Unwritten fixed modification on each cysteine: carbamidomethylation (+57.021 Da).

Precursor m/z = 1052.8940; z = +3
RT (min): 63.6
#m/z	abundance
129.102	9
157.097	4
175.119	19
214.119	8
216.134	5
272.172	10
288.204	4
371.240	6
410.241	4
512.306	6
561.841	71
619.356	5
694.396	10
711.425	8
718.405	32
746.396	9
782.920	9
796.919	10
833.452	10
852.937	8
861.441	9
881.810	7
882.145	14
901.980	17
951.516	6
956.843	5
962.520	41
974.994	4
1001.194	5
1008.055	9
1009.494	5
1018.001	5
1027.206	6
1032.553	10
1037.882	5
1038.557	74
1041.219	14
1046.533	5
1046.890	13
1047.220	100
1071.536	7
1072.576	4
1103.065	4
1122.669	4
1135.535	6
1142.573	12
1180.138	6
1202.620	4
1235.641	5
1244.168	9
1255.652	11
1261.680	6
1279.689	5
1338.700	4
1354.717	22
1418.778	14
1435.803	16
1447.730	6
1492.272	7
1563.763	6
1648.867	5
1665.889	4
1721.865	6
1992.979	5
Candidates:
1) [Carbamyl]-LDLERETIELVHTEPTDVAQLPSRVPR, very strong, 99%
Modified residues: carbamylation on the N-terminus
Share of listed intensity explained: 71%
Source protein: Twinfilin-2 (TWF2, Q6IBS0)
Measured neutral mass: 3155.660 Da
Order not fixed by the main ion series: L3-R5, E6-I8, P15-T16, Q20-L21, P22-R24
Fragment assignments: 129.102 a1, 157.097 b1, 175.119 y1, 272.172 y2, 371.240 y3, 410.241 AQLP internal, 512.306 y9(2+), 561.841 y10(2+), 619.356 y11(2+), 694.396 y6-NH3, 711.425 y6, 718.405 y13(2+), 746.396 b12(2+), 782.920 y14(2+), 796.919 b13(2+), 833.452 y15(2+), 861.441 b14(2+), 901.980 y16(2+), 951.516 y17(2+), 962.520 y25(3+), 1008.055 y18(2+), 1009.494 b17-NH3(2+), 1018.001 b17(2+), 1046.890 precursor-H2O(3+), 1047.220 precursor-NH3(3+), 1072.576 y19(2+), 1103.065 b19(2+), 1122.669 y10, 1142.573 b9, 1235.641 y22-NH3(2+), 1244.168 y22(2+), 1255.652 b10, 1354.717 b11, 1418.778 y13-NH3, 1435.803 y13, 1492.272 y26-NH3(2+), 1648.867 y15-NH3, 1665.889 y15, 1721.865 b14

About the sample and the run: The sample was taken from Homo sapiens. Sample details: clinical group: histologically normal; time: adult; material: natural killer cells; extract: basic reversed-phase peptide fractionation; method: basic reversed-phase fractionation, LTQ Orbitrap Elite; fraction: 08. Peptides were produced with trypsin as the protease. Tandem mass spectra were obtained by HCD.